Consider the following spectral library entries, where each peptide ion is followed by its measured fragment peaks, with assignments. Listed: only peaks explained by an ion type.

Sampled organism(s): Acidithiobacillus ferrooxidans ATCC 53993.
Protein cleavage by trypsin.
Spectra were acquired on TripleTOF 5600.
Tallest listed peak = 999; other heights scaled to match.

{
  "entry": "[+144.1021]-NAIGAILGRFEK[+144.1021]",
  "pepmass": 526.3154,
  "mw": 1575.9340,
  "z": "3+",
  "mzs": [145.109,171.113,231.157,242.151,259.153,291.214,302.197,330.190,355.234,402.246,415.279,420.255,443.275,500.295,543.339,571.333,684.417,763.428,780.450,876.510,893.534,989.598,1006.620,1077.654,1117.652,1134.674,1247.765,1318.788],
  "intensities": [295,70,93,279,451,542,153,323,67,151,148,228,174,417,89,465,126,381,222,299,351,69,220,142,214,999,202,186],
  "ion": ["whole tag","IG internal","a1","AIG internal","b1","y1","a2","b2","IGAI internal","y2-H2O","a3","y2","b3","b4","a5","b5","b6","y5-NH3","y5","y6-NH3","y6","y7-NH3","y7","y8","y9-NH3","y9","y10","y11"]
}
Confidence: very high, 99%